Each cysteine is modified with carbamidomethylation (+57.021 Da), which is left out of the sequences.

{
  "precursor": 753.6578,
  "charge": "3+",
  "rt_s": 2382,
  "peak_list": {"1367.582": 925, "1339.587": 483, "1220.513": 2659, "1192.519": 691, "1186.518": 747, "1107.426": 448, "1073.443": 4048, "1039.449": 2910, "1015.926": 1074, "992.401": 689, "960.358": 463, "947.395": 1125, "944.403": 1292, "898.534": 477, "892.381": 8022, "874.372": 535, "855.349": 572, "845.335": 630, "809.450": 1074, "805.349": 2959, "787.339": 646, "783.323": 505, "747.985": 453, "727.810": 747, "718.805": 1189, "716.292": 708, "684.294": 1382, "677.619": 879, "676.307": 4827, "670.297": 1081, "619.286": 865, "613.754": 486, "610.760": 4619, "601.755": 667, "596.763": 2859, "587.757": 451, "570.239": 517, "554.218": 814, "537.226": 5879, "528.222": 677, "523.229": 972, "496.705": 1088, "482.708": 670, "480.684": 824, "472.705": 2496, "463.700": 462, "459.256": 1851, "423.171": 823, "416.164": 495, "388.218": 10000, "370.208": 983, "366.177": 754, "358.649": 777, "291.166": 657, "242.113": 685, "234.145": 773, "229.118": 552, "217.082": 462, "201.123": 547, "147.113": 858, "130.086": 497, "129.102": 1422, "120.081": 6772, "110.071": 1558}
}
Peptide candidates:
1) IN(deam)HCRFDEFFSEGCAPGSK (prob. 0.95)
Modifications: deamidation on N2
Formula: C97H139N27O32S2
Monoisotopic mass: 2257.9521 Da
Error: -0.2 ppm
Bond coverage: 14 of 18
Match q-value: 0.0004
Source protein: Serotransferrin (TF, P02787)
Taxon: Homo sapiens
Order not fixed by the main ion series: I1-N2, C4-D7
Annotation: 110.071 (Imm-H), 120.081 (Imm-F), 129.102 (y1-18), 130.086 (y1-17), 147.113 (y1), 201.123 (a2), 217.082 (int. SE), 229.118 (b2), 234.145 (y2), 242.113 (int. PGS), 291.166 (y3), 366.177 (b3), 370.208 (y4-18), 388.218 (y4), 459.256 (y5), 463.700 (b7-18^2), 472.705 (b7^2), 528.222 (b8-18^2), 537.226 (b8^2), 601.755 (b9-18^2), 610.760 (b9^2), 619.286 (y6), 676.307 (y7), 677.619 (y17^3), 684.294 (b10^2), 718.805 (b11-18^2), 727.810 (b11^2), 747.985 (parent-17^3), 783.323 (b12-18^2), 787.339 (y8-18), 805.349 (y8), 874.372 (y9-18), 892.381 (y9), 944.403 (b7), 947.395 (y16^2), 1015.926 (y17^2), 1039.449 (y10), 1073.443 (b8), 1186.518 (y11), 1192.519 (a9), 1220.513 (b9), 1339.587 (a10), 1367.582 (b10)

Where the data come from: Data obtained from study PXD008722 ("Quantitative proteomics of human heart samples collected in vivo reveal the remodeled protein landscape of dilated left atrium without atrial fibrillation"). Source species: Homo sapiens. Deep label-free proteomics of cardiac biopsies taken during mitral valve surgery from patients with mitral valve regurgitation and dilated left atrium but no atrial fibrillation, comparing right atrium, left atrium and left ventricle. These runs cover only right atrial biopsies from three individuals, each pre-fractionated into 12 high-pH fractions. Recorded for this sample: material: right atrium biopsy; clinical group: mitral valve regurgitation; fraction: 2. Proteins were proteolysed with trypsin. Instrument and fragmentation method: Q Exactive, HCD.